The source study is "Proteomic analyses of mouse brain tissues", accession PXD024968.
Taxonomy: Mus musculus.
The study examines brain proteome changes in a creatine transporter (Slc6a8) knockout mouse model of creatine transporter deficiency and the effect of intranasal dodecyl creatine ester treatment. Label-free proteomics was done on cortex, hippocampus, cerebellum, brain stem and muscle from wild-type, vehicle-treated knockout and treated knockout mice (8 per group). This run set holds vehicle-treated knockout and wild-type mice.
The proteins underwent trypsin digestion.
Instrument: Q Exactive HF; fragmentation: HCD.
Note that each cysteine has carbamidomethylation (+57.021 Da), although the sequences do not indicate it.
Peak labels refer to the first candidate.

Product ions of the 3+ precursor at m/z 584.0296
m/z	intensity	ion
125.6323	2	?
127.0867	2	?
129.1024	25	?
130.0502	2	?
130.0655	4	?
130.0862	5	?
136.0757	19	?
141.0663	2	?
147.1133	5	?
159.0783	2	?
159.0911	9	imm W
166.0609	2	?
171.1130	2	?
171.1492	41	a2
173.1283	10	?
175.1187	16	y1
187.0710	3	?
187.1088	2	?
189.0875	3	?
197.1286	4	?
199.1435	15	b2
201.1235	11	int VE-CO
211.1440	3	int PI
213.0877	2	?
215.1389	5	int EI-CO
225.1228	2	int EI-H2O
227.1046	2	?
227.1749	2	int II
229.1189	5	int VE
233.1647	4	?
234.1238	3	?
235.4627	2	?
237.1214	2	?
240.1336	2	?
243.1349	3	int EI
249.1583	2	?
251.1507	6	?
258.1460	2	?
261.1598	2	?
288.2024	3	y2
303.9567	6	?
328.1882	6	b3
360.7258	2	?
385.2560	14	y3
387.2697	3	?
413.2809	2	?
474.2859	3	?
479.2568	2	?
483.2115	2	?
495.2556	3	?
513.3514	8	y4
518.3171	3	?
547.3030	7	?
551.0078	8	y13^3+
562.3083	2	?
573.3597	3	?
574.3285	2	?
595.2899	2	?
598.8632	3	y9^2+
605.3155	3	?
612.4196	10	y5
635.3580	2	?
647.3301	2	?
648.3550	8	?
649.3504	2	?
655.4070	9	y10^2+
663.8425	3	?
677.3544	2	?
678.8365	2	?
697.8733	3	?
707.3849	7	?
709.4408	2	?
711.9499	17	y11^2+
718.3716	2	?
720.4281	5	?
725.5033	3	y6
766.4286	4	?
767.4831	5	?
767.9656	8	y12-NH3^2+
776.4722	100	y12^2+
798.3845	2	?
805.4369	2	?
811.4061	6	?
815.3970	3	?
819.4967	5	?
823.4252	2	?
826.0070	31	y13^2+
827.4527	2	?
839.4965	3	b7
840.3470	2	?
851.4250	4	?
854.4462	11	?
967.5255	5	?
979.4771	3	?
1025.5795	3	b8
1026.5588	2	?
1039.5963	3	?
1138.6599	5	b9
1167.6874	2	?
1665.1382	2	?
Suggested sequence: VVEIIREWLVKPIR
ID confidence: 99%
Formula: C83H140N22O19
Monoisotopic mass: 1749.0665 Da
Backbone bonds with an ion: 12 of 13
Species: Mus musculus
Observed mass: 1749.067 Da
Order taken from the database: R6-E7